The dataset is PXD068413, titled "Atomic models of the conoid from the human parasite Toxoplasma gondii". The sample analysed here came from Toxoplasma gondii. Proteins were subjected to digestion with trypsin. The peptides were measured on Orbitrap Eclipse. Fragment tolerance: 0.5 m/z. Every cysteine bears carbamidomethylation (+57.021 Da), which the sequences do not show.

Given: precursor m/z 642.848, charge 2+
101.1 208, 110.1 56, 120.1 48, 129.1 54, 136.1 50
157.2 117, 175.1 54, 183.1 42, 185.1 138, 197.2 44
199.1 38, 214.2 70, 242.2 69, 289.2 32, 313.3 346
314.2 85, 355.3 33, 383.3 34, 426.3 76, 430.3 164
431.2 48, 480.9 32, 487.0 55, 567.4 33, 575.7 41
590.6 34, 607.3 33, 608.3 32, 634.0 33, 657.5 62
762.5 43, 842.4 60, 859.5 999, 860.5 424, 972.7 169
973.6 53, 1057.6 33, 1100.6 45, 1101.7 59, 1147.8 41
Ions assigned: 175.1 is y1, 762.5 is y6, 859.5 is y7, 430.3 is y7²⁺, 972.7 is y8, 487.0 is y8²⁺, 1100.6 is y9, 607.3 is y10²⁺, 185.1 is b2, 313.3 is b3, 426.3 is b4, 842.4 is y7-NH3, 157.2 is a2 or y1-H2O, 634.0 is precursor-H2O²⁺, 860.5 is y7 iso1, 973.6 is y8 iso1
Sequence: ALQLPGCAWLR
Posterior probability: 99%
PTMs: only the fixed ones
Elemental formula: C58H93N17O14S
Calculated mass: 1283.6809 Da
Cleavages seen: 6 of 10
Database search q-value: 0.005
Protein match: Serine/threonine-protein phosphatase PGAM5, mitochondrial (TGME49_222910, S8GJQ9)
Taxon: Toxoplasma gondii
Residues the ladder does not order: G6-L10